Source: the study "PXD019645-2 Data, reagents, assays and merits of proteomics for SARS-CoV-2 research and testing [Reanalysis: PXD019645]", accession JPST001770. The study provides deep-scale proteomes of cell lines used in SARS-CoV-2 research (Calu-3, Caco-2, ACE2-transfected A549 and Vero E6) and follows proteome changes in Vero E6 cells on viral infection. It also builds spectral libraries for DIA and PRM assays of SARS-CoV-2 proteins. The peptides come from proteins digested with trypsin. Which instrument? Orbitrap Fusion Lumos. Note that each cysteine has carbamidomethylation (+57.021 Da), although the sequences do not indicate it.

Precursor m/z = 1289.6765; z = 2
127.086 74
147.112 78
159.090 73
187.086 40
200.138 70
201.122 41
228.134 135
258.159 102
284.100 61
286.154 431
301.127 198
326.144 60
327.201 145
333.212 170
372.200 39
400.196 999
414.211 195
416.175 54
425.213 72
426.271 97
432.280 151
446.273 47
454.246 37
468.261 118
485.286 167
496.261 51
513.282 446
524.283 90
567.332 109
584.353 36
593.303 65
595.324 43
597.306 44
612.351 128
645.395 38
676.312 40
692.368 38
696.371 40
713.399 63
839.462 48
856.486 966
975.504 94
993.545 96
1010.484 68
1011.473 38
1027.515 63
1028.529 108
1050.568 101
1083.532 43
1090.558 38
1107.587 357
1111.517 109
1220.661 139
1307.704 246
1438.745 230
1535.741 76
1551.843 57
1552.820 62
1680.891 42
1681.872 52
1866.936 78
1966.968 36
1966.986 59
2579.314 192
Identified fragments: 147.112 -> y1 +K | 333.212 -> y3 +SV | 432.280 -> y4 +V | 645.395 -> y6 +NV | 856.486 -> y8 +PN | 993.545 -> y9 +H | 1050.568 -> y10 +G | 1107.587 -> y11 +G | 1220.661 -> y12 +L | 1307.704 -> y13 +S | 1438.745 -> y14 +M | 1551.843 -> y15 +I | 1680.891 -> y16 +E | 1966.986 -> y19 +TGQ | 286.154 -> b2 +VW | 400.196 -> b3 +N | 513.282 -> b4 +L | 612.351 -> b5 +V | 713.399 -> b6 +T | 1027.515 -> b9 +GQE | 839.462 -> y8-NH3 | 1090.558 -> y11-NH3 | 496.261 -> b4-NH3 | 595.324 -> b5-NH3 | 696.371 -> b6-NH3 | 1010.484 -> b9-NH3 | 258.159 -> a2 | 372.200 -> a3 | 485.286 -> a4 | 584.353 -> a5 | 200.138 -> int(NL-CO) | 201.122 -> int(VT) | 228.134 -> int(NL) | 301.127 -> int(WN) | 326.144 -> int(PNN) | 327.201 -> int(NLV) | 414.211 -> int(WNL) | 416.175 -> int(TGQE) | 425.213 -> int(PNNV) | 524.283 -> int(PNNVV) | 159.090 -> W immonium
Interpretation: VWNLVTGQEIMSLGGHPNNVVSVK
Reliability: secure
Elemental formula: C114H184N32O34S; Theoretical neutral mass: 2577.3373 Da; Precursor mass error: +0.4 ppm; Share of listed intensity explained: 80%; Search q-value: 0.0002; Order not shown by the fragments: V1-W2, G7-Q8, P17-N18, N19-V20, S22-V23